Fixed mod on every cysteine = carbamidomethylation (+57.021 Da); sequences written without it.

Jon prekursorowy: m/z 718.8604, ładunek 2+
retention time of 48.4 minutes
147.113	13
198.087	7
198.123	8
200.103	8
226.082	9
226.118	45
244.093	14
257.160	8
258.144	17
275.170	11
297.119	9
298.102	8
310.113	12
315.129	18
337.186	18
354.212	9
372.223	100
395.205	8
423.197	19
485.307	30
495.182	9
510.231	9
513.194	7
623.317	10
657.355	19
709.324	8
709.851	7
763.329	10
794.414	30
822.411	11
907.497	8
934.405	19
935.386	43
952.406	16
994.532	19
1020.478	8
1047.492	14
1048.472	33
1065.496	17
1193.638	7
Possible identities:
#1 QDAQSLHGDIPQK 99%
Modified residues: none | Precursor error: +0.5 ppm | Cleavages seen: 10 of 12 | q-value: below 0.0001 | Species: Homo sapiens | Order not fixed by the main ion series: Q1-D2, G8-D9
Annotated peaks: 147.113 (y1), 198.123 (PQ-CO internal), 200.103 (AQ internal), 226.082 (b2-H2O), 226.118 (PQ internal), 244.093 (b2), 257.160 (y2-H2O), 258.144 (y2-NH3), 275.170 (y2), 297.119 (b3-H2O), 298.102 (b3-NH3), 310.113 (HGD internal), 315.129 (b3), 354.212 (y3-H2O), 372.223 (y3), 395.205 (SLHG internal), 423.197 (LHGD internal), 485.307 (y4), 513.194 (b5-NH3), 657.355 (y6), 709.851 (precursor-H2O++), 763.329 (b7-NH3), 794.414 (y7), 907.497 (y8), 934.405 (b9-H2O), 935.386 (b9-NH3), 952.406 (b9), 994.532 (y9), 1047.492 (b10-H2O), 1048.472 (b10-NH3), 1065.496 (b10)

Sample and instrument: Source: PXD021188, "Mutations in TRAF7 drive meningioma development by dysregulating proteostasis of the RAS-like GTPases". Source species: Homo sapiens. The sample: material: primary meningeal cells; extract: tryptic digest, total proteome. Proteolytic enzyme: trypsin. MS/MS acquired on Q Exactive HF.